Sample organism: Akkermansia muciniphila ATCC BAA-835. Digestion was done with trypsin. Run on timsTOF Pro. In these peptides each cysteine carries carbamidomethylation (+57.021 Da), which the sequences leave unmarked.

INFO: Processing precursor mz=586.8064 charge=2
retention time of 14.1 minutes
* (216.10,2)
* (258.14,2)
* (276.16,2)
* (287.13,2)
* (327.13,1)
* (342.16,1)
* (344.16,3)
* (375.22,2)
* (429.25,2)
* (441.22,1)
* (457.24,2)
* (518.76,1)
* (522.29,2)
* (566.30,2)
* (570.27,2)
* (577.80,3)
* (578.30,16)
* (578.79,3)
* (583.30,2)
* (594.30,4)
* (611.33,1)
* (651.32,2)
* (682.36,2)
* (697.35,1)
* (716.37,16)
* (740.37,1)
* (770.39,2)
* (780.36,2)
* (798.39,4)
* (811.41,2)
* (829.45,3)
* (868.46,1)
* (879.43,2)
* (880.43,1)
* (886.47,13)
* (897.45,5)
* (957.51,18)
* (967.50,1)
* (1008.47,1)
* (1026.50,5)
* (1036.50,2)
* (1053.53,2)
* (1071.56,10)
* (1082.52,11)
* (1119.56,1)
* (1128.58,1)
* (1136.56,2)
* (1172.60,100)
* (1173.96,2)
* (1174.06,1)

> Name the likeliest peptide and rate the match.
TNAGLHGFVEK
Confidence: 0.99
Next best: none close

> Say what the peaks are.
276.16 y2 +EK, 375.22 y3 +V, 522.29 y4 +F, 716.37 y6 +HG, 829.45 y7 +L, 886.47 y8 +G, 957.51 y9 +A, 1071.56 y10 +N, 216.10 b2 +TN, 287.13 b3 +A, 344.16 b4 +G, 457.24 b5 +L, 594.30 b6 +H, 651.32 b7 +G, 798.39 b8 +F, 897.45 b9 +V, 1026.50 b10 +E, 258.14 y2-18, 868.46 y8-18, 327.13 b4-17, 880.43 b9-17, 429.25 a5, 566.30 a6, 770.39 a8, 577.80 p-18^2, 1172.60 p, 342.16 HGF internal, 441.22 HGFV internal

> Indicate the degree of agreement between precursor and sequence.
By calculation the m/z is 586.8066, which means an error of -0.3 ppm.

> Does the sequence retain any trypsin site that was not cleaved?
Count: 0.

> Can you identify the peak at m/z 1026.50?
The ion at m/z 1026.50 is b10, corresponding to the first 10 residues (TNAGLHGFVE), charge 1+.